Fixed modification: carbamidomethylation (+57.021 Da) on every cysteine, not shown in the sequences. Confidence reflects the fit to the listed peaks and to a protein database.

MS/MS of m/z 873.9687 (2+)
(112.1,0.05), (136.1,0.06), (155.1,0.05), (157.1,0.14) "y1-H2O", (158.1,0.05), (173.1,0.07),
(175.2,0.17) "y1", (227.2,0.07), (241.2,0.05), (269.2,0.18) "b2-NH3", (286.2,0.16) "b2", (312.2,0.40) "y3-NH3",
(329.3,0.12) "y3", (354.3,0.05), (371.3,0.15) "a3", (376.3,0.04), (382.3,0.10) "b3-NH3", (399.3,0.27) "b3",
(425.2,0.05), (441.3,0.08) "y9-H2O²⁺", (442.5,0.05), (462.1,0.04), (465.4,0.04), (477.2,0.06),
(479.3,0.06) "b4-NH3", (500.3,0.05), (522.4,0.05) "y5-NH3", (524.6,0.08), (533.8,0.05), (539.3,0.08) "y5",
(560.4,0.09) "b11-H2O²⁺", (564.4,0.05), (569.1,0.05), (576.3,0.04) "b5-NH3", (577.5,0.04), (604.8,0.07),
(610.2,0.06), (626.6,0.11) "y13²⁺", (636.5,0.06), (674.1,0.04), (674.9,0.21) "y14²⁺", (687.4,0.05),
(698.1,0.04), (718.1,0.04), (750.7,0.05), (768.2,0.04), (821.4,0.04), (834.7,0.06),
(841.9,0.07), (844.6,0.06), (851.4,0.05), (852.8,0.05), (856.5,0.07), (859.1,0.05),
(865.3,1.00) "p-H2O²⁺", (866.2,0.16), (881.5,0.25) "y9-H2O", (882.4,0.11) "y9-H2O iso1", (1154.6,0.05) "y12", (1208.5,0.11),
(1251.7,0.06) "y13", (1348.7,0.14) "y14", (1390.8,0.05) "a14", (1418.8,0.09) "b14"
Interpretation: RELPPPASMSAAPLPGR (confident, 99%)
Modifications: none
Molecular formula: C76H127N23O22S
Calculated monoisotopic mass: 1745.9247 Da
Matched intensity: 65%
Backbone bonds with an ion: 7 of 16
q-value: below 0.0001
Observed mass: 1745.923 Da
Order taken from the database: R1-E2, P6-A12, P13-L14, P15-G16

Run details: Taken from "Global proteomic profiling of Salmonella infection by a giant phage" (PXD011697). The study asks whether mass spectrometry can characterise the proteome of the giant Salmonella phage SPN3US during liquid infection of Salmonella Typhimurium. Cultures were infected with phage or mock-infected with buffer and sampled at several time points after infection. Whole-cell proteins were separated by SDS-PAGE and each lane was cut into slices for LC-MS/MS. Sample details: organism: Salmonella enterica serovar Typhimurium; material: cells; medium: M9CA medium with glucose. Digested with trypsin. Recorded on Orbitrap Fusion Lumos. Expect fragment mass errors of up to 0.5 m/z.